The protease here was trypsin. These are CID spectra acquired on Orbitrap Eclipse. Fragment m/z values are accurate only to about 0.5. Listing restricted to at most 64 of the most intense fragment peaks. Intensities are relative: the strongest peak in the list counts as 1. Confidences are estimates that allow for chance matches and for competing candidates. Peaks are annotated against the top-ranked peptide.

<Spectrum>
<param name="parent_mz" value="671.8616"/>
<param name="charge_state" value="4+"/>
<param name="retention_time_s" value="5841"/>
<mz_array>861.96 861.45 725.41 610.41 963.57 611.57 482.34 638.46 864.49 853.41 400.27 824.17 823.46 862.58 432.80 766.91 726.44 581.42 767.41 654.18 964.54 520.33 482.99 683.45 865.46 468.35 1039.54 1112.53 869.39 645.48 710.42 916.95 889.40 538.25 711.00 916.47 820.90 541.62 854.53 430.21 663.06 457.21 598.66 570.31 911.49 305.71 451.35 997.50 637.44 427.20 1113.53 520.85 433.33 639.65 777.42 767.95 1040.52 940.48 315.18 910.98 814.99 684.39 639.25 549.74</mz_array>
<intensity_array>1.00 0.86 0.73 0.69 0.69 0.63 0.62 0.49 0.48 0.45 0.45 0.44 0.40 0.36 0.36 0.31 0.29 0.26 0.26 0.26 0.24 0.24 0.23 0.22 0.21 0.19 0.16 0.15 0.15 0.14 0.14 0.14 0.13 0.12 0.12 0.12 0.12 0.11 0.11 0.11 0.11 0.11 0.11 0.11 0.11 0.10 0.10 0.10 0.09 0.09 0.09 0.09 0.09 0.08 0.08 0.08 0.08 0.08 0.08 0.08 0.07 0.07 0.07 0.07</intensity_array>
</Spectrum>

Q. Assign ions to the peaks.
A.
| m/z | ion |
|---|---|
| 305.71 | y5++ |
| 400.27 | y3 |
| 468.35 | b1 |
| 520.33 | y8++ |
| 581.42 | b2 |
| 610.41 | y5 |
| 638.46 | b3 |
| 710.42 | b10++ |
| 725.41 | y6 |
| 726.44 | y6 isotope |
| 766.91 | b11++ |
| 823.46 | b12++ |
| 853.41 | y7 |
| 854.53 | y7 isotope |
| 861.45 | y14++ |
| 864.49 | b5 |
| 865.46 | b5 isotope |
| 910.98 | y15++ |
| 916.47 | b13++ |
| 963.57 | b6 |
| 964.54 | b6 isotope |
| 1039.54 | y8 |
| 1040.52 | y8 isotope |

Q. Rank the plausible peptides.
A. [+304.2071]-YLGPEVPTEELLWQDPLPQR
Assignment confidence: confident, 99%